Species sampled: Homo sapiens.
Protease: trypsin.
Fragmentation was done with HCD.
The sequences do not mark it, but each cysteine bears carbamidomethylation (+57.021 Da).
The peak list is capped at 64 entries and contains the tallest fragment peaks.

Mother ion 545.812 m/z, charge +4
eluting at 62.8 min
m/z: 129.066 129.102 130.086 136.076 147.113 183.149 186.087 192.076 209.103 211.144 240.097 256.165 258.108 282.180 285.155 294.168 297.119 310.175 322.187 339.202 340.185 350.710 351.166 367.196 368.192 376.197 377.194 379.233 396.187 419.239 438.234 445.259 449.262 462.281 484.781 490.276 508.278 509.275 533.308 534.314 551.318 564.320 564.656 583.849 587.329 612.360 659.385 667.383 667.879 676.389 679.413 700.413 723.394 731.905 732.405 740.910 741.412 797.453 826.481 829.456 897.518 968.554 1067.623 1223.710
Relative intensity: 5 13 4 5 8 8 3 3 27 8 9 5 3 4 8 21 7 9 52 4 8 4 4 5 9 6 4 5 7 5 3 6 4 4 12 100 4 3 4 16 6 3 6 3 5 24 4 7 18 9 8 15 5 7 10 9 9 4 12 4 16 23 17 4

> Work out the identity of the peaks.
147.113 y(1)+ +K | 310.175 y(2)+ +Y | 551.318 y(4)+ +QL | 679.413 y(5)+ +K | 826.481 y(6)+ +F | 897.518 y(7)+ +A | 449.262 y(7)++ | 968.554 y(8)+ +A | 484.781 y(8)++ | 1067.623 y(9)+ +V | 534.314 y(9)++ | 583.849 y(10)++ +V | 1223.710 y(11)+ +G | 612.360 y(11)++ | 676.389 y(12)++ +Q | 740.910 y(13)++ +E | 797.453 y(14)++ +L | 564.320 y(15)+++ +P | 209.103 b(2)+ +AH | 322.187 b(3)+ +I | 419.239 b(4)+ +P | 490.276 b(5)+ +A | 587.329 b(6)+ +P | 294.168 b(6)++ | 700.413 b(7)+ +L | 350.710 b(7)++ | 829.456 b(8)+ +E | 129.102 y(1)-H2O+ | 130.086 y(1)-NH3+ | 533.308 y(4)-H2O+ | 667.879 y(12)-NH3++ | 731.905 y(13)-H2O++ | 462.281 a(5)+ | 183.149 IP-CO internal | 186.087 QG internal | 211.144 IP internal | 240.097 EQ-H2O internal | 256.165 GVV internal | 258.108 EQ internal | 282.180 IPA internal | 285.155 QGV internal | 340.185 PLE internal | 379.233 IPAP internal | 508.278 PAPLE internal | 136.076 imm. Y | 564.656 y(15)+++ 13C | 732.405 y(13)-H2O++ 13C | 741.412 y(13)++ 13C

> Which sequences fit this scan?
  AHIPAPLEQGVVAAFKQLYK [0.99]

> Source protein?
Tigger transposable element-derived protein 5 (TIGD5, Q53EQ6), residues 411 to 430.

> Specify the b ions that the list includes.
b2, b3, b4, b5, b6, b7 and b8.

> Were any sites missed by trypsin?
Uncut after K16; total 1.